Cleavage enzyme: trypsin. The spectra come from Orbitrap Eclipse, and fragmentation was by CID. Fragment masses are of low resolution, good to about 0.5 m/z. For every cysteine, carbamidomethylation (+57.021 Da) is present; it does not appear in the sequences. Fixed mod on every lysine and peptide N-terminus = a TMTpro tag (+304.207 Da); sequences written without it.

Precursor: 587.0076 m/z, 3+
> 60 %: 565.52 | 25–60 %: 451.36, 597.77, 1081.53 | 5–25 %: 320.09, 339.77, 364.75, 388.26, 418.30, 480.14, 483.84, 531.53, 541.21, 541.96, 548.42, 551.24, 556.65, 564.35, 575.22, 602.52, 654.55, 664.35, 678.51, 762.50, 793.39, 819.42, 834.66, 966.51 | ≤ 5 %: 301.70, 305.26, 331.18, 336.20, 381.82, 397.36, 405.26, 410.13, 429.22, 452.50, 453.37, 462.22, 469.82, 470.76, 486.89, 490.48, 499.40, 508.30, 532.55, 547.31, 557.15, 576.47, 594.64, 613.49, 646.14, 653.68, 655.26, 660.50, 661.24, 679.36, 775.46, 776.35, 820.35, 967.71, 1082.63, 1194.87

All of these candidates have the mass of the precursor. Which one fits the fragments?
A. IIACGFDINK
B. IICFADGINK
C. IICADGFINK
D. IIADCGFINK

Option A.

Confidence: confident
Matched peaks: 565.52 [y(2)] | 1081.53 [b(7)] | 597.77 [b(8)²⁺] | 451.36 [y(1)] | 541.21 [b(7)²⁺] | 762.50 [b(4)] | 483.84 [b(6)²⁺] | 602.52 [b(3)] | 819.42 [b(5)] | 531.53 [b(2)] | 548.42 [y(2)-NH3] | 678.51 [y(3)] | 966.51 [b(6)] | 793.39 [y(4)] | 339.77 [y(3)²⁺] | 418.30 [b(1)] | 1082.63 [b(7) M+1] | 397.36 [y(4)²⁺] | 532.55 [b(2) M+1] | 547.31 [y(2)-H2O] | 452.50 [y(1) M+1] | 679.36 [y(3) M+1] | 499.40 [y(6)²⁺] | 967.71 [b(6) M+1] | 820.35 [b(5) M+1]